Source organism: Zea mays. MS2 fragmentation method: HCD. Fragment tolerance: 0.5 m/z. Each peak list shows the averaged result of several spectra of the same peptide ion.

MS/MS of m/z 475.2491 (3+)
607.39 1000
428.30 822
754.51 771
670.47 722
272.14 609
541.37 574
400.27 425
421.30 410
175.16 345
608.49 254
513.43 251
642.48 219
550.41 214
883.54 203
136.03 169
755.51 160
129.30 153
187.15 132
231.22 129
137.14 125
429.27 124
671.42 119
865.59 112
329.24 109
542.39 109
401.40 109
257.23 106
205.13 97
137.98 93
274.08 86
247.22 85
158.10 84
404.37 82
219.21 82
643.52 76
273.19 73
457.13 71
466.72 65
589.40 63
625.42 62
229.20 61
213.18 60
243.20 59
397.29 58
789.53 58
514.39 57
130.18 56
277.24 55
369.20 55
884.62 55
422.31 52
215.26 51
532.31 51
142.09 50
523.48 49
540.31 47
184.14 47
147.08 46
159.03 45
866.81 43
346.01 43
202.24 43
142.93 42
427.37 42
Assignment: RN[Deamidated]GVIEFGEFVR - 0.99
Chemical formula: C64H98N18O19 | Calculated mass: 1422.7256 Da
Fragment assignments: y1-NH3 at 158.10 | y1 at 175.16 | y2-NH3 at 257.23 | b2 at 272.14 | b3 at 329.24 | b7-H2O^2 or a4 at 400.27 | y3-NH3 at 404.37 | y3 at 421.30 | y3 13C at 422.31 | b4 at 428.30 | b4 13C at 429.27 | a5 at 513.43 | y4-H2O at 532.31 | b5 at 541.37 | b5 13C at 542.39 | y4 at 550.41 | y5-H2O at 589.40 | y5 at 607.39 | y5 13C at 608.49 | b6 at 670.47 | b6 13C at 671.42 | y6 at 754.51 | y6 13C at 755.51 | y7 at 883.54 | y7 13C at 884.62